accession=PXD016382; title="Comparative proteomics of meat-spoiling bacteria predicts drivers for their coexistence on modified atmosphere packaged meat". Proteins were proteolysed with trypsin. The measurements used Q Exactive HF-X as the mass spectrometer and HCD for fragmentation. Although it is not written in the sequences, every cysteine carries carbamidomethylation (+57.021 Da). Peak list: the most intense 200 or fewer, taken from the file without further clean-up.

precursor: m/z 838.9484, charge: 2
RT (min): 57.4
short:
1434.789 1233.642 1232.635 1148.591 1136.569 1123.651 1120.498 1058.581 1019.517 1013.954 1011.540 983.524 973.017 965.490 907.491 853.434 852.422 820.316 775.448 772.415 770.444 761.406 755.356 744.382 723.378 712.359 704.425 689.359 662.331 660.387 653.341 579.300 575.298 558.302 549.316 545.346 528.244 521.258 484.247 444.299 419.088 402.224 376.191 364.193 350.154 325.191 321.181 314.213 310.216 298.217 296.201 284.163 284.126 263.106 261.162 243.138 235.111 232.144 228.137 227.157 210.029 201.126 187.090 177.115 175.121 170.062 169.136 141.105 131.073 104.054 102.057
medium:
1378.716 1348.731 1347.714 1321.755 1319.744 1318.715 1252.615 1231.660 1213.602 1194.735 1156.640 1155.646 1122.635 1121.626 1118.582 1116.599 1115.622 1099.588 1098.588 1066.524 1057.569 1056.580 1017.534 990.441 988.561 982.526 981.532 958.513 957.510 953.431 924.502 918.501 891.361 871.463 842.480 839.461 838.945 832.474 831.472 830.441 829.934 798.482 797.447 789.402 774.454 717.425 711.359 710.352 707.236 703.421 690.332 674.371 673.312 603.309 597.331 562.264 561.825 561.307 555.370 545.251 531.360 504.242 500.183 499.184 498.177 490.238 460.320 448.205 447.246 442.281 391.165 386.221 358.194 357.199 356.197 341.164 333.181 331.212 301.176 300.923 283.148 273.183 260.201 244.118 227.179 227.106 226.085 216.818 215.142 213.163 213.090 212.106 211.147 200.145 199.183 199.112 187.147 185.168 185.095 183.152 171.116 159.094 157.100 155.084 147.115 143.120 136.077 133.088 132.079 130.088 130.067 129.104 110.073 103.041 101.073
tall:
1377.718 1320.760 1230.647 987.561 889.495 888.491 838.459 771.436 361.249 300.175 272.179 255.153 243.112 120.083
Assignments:
mz,ion
147.115,y1
260.201,y2
361.249,y3
460.320,y4
531.360,y5
717.425,y7
831.472,y8
888.491,y9
987.561,y10
1115.622,y11
1230.647,y12
1377.718,y13
689.359,y13++
300.175,b2
447.246,b3
690.332,b5
789.402,b6
129.104,y1-H2O
130.088,y1-NH3
871.463,y9-NH3
1098.588,y11-NH3
673.312,b5-NH3
272.179,a2
761.406,a6
829.934,prec-H2O++
830.441,prec-NH3++
838.945,prec++
143.120,internal AV-CO
157.100,internal VG
171.116,internal AV
187.147,internal TL-CO
201.126,internal VT
215.142,internal TL
228.137,internal QV
235.111,internal FD-CO
261.162,internal LF
263.106,internal FD
296.201,internal VTL-H2O
314.213,internal VTL
376.191,internal LFD
391.165,internal FDQ
490.238,internal FDQV
101.073,imm. Q
102.057,imm. E
120.083,imm. F
159.094,imm. W
273.183,a2 isotope
301.176,b2 isotope
832.474,y8 isotope
889.495,y9 isotope
988.561,y10 isotope
1099.588,y11-NH3 isotope
1231.660,y12 isotope
1378.716,y13 isotope
Leading candidate: WLFDQVGNGEAVTLK
Estimated probability: 0.99
PTMs: none; Molecular formula: C77H117N19O23; Mass error: +15.1 ppm; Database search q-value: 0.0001; Protein match: DUF2207 domain-containing protein (RAK27_04975, A0AAW9JRS7); Protein positions: 373-387; Observed mass: 1675.882 Da